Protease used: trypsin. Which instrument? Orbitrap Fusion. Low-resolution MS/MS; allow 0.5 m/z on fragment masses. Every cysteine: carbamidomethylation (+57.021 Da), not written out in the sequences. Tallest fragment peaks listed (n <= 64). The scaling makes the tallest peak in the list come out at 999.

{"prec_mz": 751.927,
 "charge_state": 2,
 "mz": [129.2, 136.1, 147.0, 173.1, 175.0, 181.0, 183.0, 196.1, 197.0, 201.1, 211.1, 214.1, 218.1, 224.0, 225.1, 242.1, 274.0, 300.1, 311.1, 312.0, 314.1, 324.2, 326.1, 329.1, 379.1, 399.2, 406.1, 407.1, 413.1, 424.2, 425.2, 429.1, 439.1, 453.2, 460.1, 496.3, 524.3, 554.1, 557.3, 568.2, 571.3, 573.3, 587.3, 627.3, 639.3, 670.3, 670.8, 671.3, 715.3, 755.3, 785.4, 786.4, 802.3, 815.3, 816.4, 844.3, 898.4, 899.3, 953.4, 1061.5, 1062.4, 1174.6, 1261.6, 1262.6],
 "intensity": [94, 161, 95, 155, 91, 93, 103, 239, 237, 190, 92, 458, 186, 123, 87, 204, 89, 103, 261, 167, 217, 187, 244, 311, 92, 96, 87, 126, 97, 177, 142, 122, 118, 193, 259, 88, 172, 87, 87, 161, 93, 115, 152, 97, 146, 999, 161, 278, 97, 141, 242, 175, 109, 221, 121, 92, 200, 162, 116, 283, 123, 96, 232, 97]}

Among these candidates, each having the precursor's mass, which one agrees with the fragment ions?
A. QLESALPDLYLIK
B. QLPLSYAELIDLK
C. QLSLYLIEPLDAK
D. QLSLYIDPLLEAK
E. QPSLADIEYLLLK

D; QLSLYIDPLLEAK. The b and y ion matches total 3 for A, 3 for B, 9 for C, 12 for D and 2 for E.

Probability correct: 99%
Labelled peaks: 136.1 immonium Y, 147.0 y1, 201.1 y2-NH3, 214.1 a2, 218.1 y2, 224.0 b2-H2O, 242.1 b2, 311.1 b3-H2O, 329.1 b3, 424.2 b4-H2O, 460.1 y4, 573.3 y5, 587.3 b5-H2O, 670.3 y6, 785.4 y7, 815.3 b7-H2O, 898.4 y8, 1061.5 y9, 1062.4 y9 M+1, 1174.6 y10, 1261.6 y11, 1262.6 y11 M+1